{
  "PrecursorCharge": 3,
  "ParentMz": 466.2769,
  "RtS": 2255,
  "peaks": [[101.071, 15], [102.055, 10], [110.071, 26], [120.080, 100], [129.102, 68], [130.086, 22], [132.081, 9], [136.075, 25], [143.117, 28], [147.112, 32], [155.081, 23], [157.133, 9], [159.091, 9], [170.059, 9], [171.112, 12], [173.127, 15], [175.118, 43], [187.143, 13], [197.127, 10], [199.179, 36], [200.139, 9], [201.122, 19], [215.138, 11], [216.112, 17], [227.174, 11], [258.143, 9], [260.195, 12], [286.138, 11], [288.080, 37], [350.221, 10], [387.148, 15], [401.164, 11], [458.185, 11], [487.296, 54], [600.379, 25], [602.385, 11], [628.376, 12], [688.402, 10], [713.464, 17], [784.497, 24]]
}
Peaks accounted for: y1 +R (175.12) | y4 +PSK (487.30) | y5 +L (600.38) | y6 +I (713.46) | y7 +A (784.50) | b1 +[Carbamidomethyl]-I (171.11) | a1 (143.12) | int(DVA) (286.14) | int(DDVA) (401.16)
First choice: [Carbamidomethyl]-IIDDVAILPSKR
P(correct): 0.35
Also possible: IIDD[Carbamidomethyl]VAILPSKR (0.20); IID[Carbamidomethyl]DVAILPSKR (0.20)
The fragments leave the site open.
Measured neutral mass: 1395.809 Da

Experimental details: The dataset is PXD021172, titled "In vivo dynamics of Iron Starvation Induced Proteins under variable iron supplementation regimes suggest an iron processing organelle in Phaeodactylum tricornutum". Species: Phaeodactylum tricornutum. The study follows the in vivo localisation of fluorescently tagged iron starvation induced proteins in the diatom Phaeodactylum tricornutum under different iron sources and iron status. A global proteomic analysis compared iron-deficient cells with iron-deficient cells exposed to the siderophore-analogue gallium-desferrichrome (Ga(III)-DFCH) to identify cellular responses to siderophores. The sample: material: cells. Digestion: trypsin. Data acquired on Q Exactive Plus.